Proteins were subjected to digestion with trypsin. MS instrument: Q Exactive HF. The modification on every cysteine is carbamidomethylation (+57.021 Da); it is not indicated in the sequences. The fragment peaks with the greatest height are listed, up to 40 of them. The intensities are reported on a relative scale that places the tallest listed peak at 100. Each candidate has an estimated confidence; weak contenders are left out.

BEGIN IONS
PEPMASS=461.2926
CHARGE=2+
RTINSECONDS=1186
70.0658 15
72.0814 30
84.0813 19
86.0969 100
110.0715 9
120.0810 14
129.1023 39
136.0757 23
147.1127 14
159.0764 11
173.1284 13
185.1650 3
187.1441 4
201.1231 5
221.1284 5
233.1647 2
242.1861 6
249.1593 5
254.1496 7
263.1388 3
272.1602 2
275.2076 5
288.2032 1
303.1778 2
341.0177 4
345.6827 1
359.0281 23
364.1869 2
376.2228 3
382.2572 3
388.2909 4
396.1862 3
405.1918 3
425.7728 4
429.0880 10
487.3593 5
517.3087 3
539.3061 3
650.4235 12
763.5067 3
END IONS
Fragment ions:
y1 147.1127
y2 275.2076
y3 388.2909
y4 487.3593
y5 650.4235
y6 763.5067
y6++ 382.2572
y7++ 425.7728
b2 159.0764
b3 272.1602
y1-H2O 129.1023
b3-H2O 254.1496
internal SI-CO 173.1284
internal SI 201.1231
internal LK 242.1861
internal YV 263.1388
internal SIY 364.1869
internal IYV 376.2228
imm. V 72.0814
imm. K-NH3 84.0813
imm. L/I 86.0969
imm. Y 136.0757
Suggested sequence: ASIYVLKK
Confidence: 0.99
Error: +1.2 ppm; Intensity explained: 74%; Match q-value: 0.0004; Stretches of unproven order: none